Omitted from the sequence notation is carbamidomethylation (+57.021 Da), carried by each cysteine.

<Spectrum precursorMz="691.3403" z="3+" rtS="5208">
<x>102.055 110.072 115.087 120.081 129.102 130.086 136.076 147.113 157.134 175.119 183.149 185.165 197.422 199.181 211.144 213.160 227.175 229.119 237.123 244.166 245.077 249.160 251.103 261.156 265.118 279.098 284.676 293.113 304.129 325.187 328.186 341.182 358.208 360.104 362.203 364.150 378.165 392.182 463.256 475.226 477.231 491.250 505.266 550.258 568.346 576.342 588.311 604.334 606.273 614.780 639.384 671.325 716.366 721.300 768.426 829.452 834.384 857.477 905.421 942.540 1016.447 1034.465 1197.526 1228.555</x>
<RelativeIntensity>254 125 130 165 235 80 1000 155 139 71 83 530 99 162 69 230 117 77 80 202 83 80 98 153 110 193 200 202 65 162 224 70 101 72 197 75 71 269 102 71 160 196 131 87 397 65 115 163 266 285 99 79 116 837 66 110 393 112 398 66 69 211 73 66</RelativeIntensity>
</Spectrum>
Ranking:
1) LVDYILGTYQ[+0.9840]AIDEDTNK - 0.99
Molecular formula: C92H142N20O34; Calculated mass: 2070.9997 Da; Precursor mass error: -0.3 ppm; Explained intensity: 70%; Source protein: Desmoglein-3 (DSG3, P32926); Protein positions: 401-418; Observed mass: 2070.999 Da
Explained peaks: 147.113 -> y1, 261.156 -> y2, 362.203 -> y3, 477.231 -> y4, 606.273 -> y5, 721.300 -> y6, 834.384 -> y7, 905.421 -> y8, 1034.465 -> y9, 1197.526 -> y10, 213.160 -> b2, 328.186 -> b3, 491.250 -> b4, 604.334 -> b5, 129.102 -> y1-18, 130.086 -> y1-17, 1016.447 -> y9-18, 857.477 -> b8-18, 185.165 -> a2, 463.256 -> a4, 576.342 -> a5, 199.181 -> internal IL-28, 227.175 -> internal IL, 229.119 -> internal ID, 237.123 -> internal TY-28, 245.077 -> internal DE, 251.103 -> internal DY-28, 265.118 -> internal TY, 279.098 -> internal DY, 293.113 -> internal YQ[+0.9840], 360.104 -> internal DED, 364.150 -> internal YQ[+0.9840]A, 378.165 -> internal VDY, 392.182 -> internal DYI, 505.266 -> internal DYIL, 102.055 -> imm. E, 136.076 -> imm. Y

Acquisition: Sample species: Homo sapiens. Recorded for this sample: material: saliva; clinical group: healthy; fraction: 4. The protease here was trypsin. The spectra were recorded with HCD fragmentation.